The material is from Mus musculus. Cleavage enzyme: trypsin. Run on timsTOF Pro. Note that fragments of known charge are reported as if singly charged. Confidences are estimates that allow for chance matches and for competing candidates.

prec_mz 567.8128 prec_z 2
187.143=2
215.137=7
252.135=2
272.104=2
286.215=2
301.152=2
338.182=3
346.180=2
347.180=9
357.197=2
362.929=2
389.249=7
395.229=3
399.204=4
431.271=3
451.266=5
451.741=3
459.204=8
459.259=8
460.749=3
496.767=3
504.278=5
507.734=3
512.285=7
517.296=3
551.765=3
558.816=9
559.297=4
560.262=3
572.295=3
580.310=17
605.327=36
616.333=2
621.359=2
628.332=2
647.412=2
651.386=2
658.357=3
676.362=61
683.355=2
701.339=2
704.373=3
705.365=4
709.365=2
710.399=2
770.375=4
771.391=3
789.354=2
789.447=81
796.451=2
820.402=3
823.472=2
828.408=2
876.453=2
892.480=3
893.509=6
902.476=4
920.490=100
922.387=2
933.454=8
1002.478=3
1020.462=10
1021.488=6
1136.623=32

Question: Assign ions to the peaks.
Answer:
| m/z | ion |
|---|---|
| 920.490 | y(7) |
| 789.447 | y(6) |
| 676.362 | y(5) |
| 605.327 | y(4) |
| 558.816 | prec-H2O²⁺ |
| 459.259 | b(4) |
| 512.285 | b(5)-H2O |
| 389.249 | y(2) |
| 215.137 | b(2) |
| 504.278 | y(3) |
| 559.297 | prec-NH3²⁺ |
| 902.476 | y(7)-H2O |
| 451.741 | y(7)-H2O²⁺ |
| 431.271 | a(4) |
| 517.296 | y(8)²⁺ |
| 395.229 | y(6)²⁺ |
| 460.749 | y(7)²⁺ |
| 658.357 | y(5)-H2O |
| 187.143 | a(2) |
| 346.180 | b(3) |

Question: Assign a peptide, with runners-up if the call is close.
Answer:
1) TIMLATDK[hydroxyisobutyryl]R: fairly confident, 90%

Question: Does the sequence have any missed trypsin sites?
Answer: Zero.

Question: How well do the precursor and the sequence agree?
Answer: Using the theoretical m/z of 567.8130, one obtains an error of -0.3 ppm.

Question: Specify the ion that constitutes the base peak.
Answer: The peak at m/z 920.490 is y(7): the last 7 residues (MLATDKR), charge 1+.